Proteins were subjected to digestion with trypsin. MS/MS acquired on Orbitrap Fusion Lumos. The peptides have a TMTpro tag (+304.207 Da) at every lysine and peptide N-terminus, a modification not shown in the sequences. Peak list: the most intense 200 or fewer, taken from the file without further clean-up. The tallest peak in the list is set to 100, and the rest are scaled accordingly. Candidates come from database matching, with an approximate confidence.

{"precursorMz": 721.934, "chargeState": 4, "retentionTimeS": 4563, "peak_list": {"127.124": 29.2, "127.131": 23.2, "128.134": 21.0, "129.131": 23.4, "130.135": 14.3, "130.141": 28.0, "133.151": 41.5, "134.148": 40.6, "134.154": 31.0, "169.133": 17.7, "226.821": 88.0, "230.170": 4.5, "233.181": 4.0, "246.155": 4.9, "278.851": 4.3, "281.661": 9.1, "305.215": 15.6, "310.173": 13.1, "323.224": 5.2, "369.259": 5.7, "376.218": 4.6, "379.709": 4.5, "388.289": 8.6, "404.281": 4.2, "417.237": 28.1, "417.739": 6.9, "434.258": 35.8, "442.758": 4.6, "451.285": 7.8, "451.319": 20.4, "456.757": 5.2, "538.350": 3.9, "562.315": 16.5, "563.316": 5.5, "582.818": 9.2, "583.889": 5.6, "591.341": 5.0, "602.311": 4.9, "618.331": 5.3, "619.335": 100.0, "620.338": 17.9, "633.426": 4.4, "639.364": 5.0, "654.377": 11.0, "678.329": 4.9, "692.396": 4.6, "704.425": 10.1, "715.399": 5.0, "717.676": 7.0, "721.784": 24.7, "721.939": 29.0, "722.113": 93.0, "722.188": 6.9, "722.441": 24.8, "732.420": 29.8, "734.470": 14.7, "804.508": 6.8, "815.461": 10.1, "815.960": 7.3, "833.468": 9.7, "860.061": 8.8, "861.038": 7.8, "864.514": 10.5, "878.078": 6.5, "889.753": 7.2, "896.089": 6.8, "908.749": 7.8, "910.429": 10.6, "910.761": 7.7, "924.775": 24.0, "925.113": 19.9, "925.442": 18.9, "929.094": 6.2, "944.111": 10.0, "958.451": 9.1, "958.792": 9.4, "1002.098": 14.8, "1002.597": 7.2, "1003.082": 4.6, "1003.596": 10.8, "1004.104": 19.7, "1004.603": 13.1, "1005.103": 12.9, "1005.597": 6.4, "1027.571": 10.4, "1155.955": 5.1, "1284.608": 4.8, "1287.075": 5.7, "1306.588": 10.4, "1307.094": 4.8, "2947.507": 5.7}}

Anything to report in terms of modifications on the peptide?
No modification to report.

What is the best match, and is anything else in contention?
VSYPIYHIDNIVKPVSK, 99%

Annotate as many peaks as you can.
reporter at 127.124, reporter at 127.131, reporter at 128.134, reporter at 129.131, reporter at 130.135, reporter at 130.141, reporter at 133.151, reporter at 134.148, reporter at 134.154, intact tag at 305.215, b(1)+ at 404.281, y(1)+ at 451.319, y(2)+ at 538.350, b(7)++ at 582.818, y(5)++ at 583.889, y(6)++ at 633.426, b(8)++ at 639.364, b(3)+ at 654.377, prec-NH3++++ at 717.676, y(4)+ at 734.470, y(9)++ at 804.508, y(10)++ at 861.038, b(5)+ at 864.514, y(12)-H2O++ at 1002.098, y(12)-H2O++ 13C at 1002.597, b(6)+ at 1027.571

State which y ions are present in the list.
y1, y2, y4, y5, y6, y9 and y10.

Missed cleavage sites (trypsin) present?
It has none.

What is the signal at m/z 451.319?
That's y(1)+ at m/z 451.319, in other words the last residue (K), charge 1+.